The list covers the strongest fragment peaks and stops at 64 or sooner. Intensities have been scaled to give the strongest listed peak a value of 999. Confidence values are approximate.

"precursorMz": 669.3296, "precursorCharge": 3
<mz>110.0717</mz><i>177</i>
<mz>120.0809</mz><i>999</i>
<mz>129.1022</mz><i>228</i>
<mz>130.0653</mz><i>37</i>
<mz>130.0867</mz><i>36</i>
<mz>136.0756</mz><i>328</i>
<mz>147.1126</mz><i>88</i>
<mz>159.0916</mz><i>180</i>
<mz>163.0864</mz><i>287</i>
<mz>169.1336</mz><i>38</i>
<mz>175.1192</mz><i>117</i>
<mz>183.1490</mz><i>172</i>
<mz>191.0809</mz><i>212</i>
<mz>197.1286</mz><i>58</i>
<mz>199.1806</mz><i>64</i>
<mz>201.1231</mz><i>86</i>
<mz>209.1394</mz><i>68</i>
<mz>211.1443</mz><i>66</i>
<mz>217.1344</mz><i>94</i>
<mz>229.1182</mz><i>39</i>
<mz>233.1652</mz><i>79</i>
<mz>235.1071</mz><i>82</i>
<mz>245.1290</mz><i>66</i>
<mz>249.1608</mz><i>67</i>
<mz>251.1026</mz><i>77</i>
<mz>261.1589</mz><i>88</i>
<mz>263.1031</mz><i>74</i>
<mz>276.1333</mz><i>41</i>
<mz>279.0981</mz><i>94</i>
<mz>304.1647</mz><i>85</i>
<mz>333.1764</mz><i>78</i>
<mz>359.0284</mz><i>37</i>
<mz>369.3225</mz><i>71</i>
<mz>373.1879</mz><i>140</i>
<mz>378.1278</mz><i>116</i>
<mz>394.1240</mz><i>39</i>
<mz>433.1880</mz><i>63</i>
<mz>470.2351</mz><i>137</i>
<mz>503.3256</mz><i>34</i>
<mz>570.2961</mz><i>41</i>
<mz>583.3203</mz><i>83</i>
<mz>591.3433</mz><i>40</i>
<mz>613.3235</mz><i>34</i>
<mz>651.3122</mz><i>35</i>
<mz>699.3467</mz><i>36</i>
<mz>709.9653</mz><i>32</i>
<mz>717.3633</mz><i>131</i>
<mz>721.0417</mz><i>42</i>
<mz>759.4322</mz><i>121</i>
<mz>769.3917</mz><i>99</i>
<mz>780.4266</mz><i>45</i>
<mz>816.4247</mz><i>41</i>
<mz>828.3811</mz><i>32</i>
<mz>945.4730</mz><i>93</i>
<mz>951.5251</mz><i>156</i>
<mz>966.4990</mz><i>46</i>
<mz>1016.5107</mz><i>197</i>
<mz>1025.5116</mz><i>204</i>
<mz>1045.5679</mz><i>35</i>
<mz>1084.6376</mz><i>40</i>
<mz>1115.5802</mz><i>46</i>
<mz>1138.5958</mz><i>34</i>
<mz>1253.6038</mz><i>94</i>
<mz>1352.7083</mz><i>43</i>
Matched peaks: y1 at 147.1126 | y3 at 333.1764 | y4 at 470.2351 | y5 at 583.3203 | y6 at 769.3917 | y9 at 1025.5116 | y10 at 1138.5958 | y11 at 1253.6038 | y12 at 1352.7083 | b2 at 263.1031 | b3 at 378.1278 | y1-H2O at 129.1022 | y1-NH3 at 130.0867 | b14-H2O^2 at 828.3811 | a2 at 235.1071 | internal DL-CO at 201.1231 | internal DL at 229.1182 | internal DY-CO at 251.1026 | internal DY at 279.0981 | internal DDY at 394.1240 | Imm-H at 110.0717 | Imm-F at 120.0809 | Imm-Y at 136.0756 | Imm-W at 159.0916
Proposed peptide: FDDYLVDLGAQWIHGEK
Posterior probability: 0.99
Could also be: none found
Modified residues: none
Matched intensity: 52%
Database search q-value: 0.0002
From protein: Spermine oxidase (413478, A0A7M7R6I4)
Species: Apis mellifera

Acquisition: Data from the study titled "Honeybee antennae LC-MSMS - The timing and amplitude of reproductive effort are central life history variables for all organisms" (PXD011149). Biological source: Apis mellifera. Digestion enzyme: trypsin. The experiment used Q Exactive as its mass spectrometer.